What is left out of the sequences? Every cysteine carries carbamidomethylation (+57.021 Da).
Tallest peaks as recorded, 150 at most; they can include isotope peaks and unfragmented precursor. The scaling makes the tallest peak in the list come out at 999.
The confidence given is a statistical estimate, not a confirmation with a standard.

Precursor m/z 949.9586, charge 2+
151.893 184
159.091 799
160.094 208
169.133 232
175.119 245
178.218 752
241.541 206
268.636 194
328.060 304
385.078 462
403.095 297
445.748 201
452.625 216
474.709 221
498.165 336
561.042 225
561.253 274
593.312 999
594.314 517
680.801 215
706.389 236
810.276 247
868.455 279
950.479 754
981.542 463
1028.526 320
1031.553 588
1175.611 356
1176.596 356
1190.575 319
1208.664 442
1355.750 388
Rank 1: YTWSWGSPDILPMFAK
Certainty: high, 90%
Lower-ranked matches: none
Precursor error: -2.4 ppm | Matched intensity: 31% | Bonds covered: 4 of 15 | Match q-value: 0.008 | Residues whose order the peaks leave open: Y1-W5, G6-S7, P8-I10, P12-K16
Annotation: 159.091: immonium W; 160.094: immonium W 13C; 593.312: y5; 594.314: y5 13C; 706.389: y6; 1031.553: y9; 1175.611: y11

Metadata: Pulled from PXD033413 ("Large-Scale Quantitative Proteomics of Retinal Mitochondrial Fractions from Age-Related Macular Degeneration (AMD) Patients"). Organism of origin: Homo sapiens. Sample details: material: retinal pigment epithelium, organelle-enriched fraction; clinical group: early AMD (Minnesota Grading System stage 2). Protease used: trypsin. Mass spectrometer: Orbitrap Fusion Lumos.